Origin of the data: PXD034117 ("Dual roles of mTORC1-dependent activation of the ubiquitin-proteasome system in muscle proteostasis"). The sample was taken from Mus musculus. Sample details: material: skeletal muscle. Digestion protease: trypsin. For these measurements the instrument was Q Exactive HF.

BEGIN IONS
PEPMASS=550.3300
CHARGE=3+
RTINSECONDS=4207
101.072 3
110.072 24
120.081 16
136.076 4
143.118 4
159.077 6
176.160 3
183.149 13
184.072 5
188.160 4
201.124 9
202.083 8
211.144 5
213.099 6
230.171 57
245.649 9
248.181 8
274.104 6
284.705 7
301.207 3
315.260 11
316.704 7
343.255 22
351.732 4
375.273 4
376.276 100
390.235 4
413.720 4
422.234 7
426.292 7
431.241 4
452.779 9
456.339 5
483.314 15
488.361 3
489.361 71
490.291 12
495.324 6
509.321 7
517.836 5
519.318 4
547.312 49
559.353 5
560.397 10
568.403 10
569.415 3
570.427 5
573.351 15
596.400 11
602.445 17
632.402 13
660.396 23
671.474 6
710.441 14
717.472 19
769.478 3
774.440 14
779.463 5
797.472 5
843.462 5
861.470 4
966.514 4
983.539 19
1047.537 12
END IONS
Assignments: 376.276 -> y_1 | 489.361 -> y_2 | 602.445 -> y_3 | 717.472 -> y_4 | 343.255 -> b_1 | 490.291 -> b_2 | 547.312 -> b_3 | 660.396 -> b_4 | 774.440 -> b_5 | 861.470 -> b_6 | 1047.537 -> b_8 | 426.292 -> b_2-CH4SO | 483.314 -> b_3-CH4SO | 596.400 -> b_4-CH4SO | 710.441 -> b_5-CH4SO | 797.472 -> b_6-CH4SO | 843.462 -> b_6-H2O | 983.539 -> b_8-CH4SO | 315.260 -> a_1 | 519.318 -> a_3 | 632.402 -> a_4 | 159.077 -> int. SA | 184.072 -> int. NS-H2O | 202.083 -> int. NS | 274.104 -> int. SAD | 230.171 -> tag ion
Putative peptide: [TMT6plex]-LM[Oxidation]GLNSADLLK[TMT6plex]
Match probability: 0.99
Mods: a TMT 6/10/11-plex tag on the N-terminus, oxidation on M2 and a TMT 6/10/11-plex tag on K11
Mass error: +2.8 ppm
Termini: one end was not made by the enzyme